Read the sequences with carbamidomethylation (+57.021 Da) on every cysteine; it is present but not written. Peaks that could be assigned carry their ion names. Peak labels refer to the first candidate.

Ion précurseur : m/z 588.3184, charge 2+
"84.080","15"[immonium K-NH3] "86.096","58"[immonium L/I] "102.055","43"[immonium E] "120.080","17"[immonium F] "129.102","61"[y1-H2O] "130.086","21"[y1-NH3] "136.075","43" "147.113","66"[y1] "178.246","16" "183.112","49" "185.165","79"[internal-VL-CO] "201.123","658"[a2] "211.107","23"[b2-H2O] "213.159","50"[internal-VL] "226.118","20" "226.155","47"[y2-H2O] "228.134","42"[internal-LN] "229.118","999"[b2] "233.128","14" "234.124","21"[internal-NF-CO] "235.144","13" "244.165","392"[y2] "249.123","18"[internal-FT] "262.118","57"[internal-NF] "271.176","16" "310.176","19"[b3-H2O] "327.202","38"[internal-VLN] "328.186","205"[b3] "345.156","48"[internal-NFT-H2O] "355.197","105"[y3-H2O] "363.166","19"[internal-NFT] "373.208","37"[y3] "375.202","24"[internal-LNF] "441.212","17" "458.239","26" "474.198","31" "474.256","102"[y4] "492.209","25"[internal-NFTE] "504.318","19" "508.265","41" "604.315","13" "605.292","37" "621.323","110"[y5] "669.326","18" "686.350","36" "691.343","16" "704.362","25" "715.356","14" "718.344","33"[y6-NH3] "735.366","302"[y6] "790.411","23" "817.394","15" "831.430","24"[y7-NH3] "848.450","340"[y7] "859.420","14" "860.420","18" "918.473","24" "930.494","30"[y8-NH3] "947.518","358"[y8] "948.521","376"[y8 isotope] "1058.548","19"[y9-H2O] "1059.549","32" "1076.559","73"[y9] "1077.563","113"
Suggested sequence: VEVLNFTEPK
Certainty: very strong
Mods: none; Theoretical neutral mass: 1174.6234 Da; Share of listed intensity explained: 88%; Bonds covered: 9 of 9

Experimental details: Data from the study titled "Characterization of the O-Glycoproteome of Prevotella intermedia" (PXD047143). The sample analysed here came from Prevotella intermedia ATCC 25611 = DSM 20706. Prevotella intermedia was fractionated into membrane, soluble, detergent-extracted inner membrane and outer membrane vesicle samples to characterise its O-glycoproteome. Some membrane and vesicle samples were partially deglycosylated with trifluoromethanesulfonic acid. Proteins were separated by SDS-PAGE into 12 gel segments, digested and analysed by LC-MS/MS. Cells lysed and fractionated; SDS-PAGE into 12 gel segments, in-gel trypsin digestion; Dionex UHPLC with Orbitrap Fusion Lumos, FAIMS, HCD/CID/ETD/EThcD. Sample details: strain: ATCC 25611. Proteolytic enzyme: trypsin. The instrument in this experiment was Orbitrap Fusion Lumos.